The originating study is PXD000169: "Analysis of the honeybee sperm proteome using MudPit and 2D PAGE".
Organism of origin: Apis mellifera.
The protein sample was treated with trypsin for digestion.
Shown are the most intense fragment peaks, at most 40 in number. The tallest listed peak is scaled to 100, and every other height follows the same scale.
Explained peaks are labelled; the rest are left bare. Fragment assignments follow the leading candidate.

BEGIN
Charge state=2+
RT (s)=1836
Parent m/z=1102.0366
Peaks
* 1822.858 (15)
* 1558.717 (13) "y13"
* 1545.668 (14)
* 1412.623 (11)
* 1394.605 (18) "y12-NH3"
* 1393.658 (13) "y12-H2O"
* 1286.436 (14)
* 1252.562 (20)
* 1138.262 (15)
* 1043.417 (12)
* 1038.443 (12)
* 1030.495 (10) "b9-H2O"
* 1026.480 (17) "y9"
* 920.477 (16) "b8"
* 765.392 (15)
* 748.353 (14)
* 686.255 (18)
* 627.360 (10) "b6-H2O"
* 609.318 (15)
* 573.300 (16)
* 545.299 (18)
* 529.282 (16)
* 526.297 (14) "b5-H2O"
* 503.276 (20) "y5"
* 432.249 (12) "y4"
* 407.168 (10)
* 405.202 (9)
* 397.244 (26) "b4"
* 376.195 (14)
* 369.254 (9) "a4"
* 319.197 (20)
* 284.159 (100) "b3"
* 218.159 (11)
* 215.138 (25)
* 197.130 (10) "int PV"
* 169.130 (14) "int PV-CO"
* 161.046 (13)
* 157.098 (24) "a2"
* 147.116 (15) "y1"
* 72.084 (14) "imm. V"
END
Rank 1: SPVLFTFQQEDFNFADVAK
Chance of being right: 90%
Modified residues: none | Calculated monoisotopic mass: 2202.0633 Da | Error: -2.1 ppm | Share of listed intensity explained: 52% | Backbone bonds with an ion: 8 of 18 | Protein's organism: Apis mellifera | Measured neutral mass: 2202.059 Da | Order not fixed by the main ion series: S1-V3, F5-T6, F7-Q8, Q9-E10, D11-F14, D16-A18